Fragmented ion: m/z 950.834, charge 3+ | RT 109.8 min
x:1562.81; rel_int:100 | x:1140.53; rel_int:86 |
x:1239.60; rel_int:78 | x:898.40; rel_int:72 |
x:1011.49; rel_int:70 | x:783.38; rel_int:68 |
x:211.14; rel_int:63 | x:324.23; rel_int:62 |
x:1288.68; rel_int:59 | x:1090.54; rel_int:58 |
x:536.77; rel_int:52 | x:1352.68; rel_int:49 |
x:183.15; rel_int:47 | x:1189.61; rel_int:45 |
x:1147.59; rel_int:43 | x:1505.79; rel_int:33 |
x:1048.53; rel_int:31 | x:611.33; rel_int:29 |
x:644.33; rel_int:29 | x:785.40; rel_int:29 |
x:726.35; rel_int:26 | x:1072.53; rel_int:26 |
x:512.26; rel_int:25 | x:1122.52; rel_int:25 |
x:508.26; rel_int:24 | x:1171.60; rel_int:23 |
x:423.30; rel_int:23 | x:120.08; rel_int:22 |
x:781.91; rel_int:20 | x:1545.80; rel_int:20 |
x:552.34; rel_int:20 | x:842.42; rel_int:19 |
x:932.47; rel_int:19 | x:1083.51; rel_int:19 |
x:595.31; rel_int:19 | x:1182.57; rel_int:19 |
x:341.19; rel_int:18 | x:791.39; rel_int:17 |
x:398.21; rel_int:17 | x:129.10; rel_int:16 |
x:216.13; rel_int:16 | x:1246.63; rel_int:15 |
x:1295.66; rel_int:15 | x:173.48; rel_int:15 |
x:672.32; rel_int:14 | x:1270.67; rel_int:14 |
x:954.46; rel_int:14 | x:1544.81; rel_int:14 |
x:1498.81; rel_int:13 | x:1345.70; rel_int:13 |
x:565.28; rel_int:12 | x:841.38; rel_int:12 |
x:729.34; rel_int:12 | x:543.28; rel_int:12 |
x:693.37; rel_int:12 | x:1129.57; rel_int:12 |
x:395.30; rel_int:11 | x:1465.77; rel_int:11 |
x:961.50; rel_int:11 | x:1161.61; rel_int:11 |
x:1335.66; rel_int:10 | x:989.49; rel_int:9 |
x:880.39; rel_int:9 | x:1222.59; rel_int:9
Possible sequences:
1. RPGPWSEPSVGTTLVPASEPPFIMAVK (confidence 60%)
Measured neutral mass: 2849.480 Da
Matched peaks: imm(F) (120.08), y1-H2O (129.10), y11 2+ (595.31), y13 2+ (693.37), y11-H2O (1171.60), y11 (1189.61), y24 2+ (1270.67), b13 (1352.68), b14 (1465.77), y14 (1498.81)

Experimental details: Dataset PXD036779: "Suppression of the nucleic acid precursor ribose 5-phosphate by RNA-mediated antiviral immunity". Species sampled: Homo sapiens. The sample: strain: HEK293 (PKR suppressed); material: cells; time: 48 h after transfection; extract: GFP-Trap pull-down, tryptic digest. The protease here was trypsin. Instrument used: Orbitrap Fusion.